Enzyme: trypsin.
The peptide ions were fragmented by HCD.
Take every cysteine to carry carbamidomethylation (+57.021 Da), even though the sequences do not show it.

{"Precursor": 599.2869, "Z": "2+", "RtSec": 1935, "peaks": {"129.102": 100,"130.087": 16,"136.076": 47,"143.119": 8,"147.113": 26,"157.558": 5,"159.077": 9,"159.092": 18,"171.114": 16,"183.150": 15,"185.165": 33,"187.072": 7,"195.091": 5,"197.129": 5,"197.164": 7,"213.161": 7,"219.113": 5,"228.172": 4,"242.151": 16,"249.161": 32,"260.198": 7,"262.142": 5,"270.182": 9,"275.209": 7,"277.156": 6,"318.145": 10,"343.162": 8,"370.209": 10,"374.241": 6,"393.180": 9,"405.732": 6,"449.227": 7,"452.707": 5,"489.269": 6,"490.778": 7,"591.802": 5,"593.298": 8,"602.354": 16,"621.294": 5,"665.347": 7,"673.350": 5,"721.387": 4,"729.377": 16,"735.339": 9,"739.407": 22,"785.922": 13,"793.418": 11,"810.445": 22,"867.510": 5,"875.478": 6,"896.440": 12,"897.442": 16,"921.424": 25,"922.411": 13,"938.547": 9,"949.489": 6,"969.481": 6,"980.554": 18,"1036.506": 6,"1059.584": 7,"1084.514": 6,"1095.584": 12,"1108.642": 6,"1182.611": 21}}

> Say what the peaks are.
y1 147.113
y2 262.142
y3 393.180
y5 621.294
y6 735.339
y7 921.424
b2 277.156
y1-H2O 129.102
y1-NH3 130.087
a2 249.161
internal-NEV 343.162
immonium Y 136.076
immonium W 159.092

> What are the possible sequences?
YIWNEVMDK, confident

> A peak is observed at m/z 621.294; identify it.
That peak, m/z 621.294, is y5: the last 5 residues (EVMDK), charge 1+.